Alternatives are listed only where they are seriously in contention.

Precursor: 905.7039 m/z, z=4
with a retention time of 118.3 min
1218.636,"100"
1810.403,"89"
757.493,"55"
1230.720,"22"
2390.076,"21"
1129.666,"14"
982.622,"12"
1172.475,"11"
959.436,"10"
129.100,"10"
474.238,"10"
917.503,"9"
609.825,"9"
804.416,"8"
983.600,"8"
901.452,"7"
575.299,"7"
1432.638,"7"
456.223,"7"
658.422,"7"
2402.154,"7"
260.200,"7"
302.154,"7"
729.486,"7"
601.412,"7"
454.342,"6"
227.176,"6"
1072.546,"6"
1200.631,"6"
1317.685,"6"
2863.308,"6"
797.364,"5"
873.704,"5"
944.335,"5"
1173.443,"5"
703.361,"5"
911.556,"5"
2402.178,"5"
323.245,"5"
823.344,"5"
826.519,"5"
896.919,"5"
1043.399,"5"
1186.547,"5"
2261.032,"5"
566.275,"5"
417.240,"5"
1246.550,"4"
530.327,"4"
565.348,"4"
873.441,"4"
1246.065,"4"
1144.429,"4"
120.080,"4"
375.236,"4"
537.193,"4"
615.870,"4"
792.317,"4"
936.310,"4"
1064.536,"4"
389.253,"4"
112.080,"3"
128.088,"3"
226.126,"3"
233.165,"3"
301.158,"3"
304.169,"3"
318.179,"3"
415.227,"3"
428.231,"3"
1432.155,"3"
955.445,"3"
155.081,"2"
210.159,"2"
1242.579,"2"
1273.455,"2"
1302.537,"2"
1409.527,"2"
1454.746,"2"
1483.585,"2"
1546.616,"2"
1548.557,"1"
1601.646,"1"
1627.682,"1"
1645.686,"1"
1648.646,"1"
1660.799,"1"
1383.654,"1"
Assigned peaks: y2 +LK at 260.200, y5 +AED at 575.299, y6 +Q at 703.361, y7 +T at 804.416, y8 +I at 917.503, y11 +PGF at 1218.636, y11^2+ at 609.825, y12 +V at 1317.685, y13 +H at 1454.746, y19 at 2390.076, y19^3+ at 797.364, y20^2+ +T at 1246.065, y23^2+ +GAF at 1383.654, y24 +P at 2863.308, y24^2+ at 1432.155, b4 at 454.342, b5 +F at 601.412, b6 +G at 658.422, b7 +V at 757.493, b9 +PG at 911.556, b10 +A at 982.622, b11 +F at 1129.666, b11^2+ at 565.348, b12 +T at 1230.720, b12^2+ at 615.870, b20 at 2402.154, y11-H2O at 1200.631, y19-H2O^2+ at 1186.547, b2-H2O at 210.159, b3-H2O at 323.245, p-NH3^4+ at 901.452, p^2+ at 1810.403, internal-PG at 155.081, internal-IL at 227.176, internal-LFG at 318.179, internal-PGAFT at 474.238, immonium F at 120.080
Possible identities:
- KVILFGVPGAFTPTC[Glutathione]SNQHVPGFITQAEDLK [likely, 80%]
Neutral mass: 3618.786 Da

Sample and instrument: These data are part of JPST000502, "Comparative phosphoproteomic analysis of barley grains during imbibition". Recorded for this sample: organism: Hordeum vulgare; strain: Golden Promise; material: embryo; extract: phosphopeptide enrichment (HAMMOC, titania). Peptides were generated by digestion with trypsin. The mass spectrometer was TripleTOF 5600.